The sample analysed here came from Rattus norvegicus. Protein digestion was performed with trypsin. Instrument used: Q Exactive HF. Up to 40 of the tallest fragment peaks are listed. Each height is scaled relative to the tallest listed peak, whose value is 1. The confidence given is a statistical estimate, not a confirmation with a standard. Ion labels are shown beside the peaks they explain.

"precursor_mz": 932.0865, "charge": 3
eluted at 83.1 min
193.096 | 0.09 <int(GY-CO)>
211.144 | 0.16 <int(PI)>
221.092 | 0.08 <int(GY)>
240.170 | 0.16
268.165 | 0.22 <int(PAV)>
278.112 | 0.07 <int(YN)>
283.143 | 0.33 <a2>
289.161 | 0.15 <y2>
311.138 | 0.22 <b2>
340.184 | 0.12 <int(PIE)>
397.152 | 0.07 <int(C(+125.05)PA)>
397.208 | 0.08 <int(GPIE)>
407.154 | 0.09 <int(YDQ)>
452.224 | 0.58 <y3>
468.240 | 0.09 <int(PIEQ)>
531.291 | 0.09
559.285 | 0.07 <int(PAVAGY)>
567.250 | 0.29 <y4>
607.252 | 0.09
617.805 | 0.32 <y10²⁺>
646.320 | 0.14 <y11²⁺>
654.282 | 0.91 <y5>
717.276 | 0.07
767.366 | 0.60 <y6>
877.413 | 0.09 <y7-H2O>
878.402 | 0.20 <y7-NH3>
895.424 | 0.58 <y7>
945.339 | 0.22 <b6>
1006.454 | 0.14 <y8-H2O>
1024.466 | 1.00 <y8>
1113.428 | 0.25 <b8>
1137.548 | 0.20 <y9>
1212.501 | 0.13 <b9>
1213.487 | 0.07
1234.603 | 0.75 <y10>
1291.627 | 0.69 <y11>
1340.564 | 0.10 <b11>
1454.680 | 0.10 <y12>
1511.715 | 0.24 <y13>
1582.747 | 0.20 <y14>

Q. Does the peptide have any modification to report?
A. Reportable modification: yes; N-ethylmaleimide on C6.

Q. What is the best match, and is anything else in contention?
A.
  YFYDQC(+125.05)PAVAGYGPIEQLSDYNR: 99%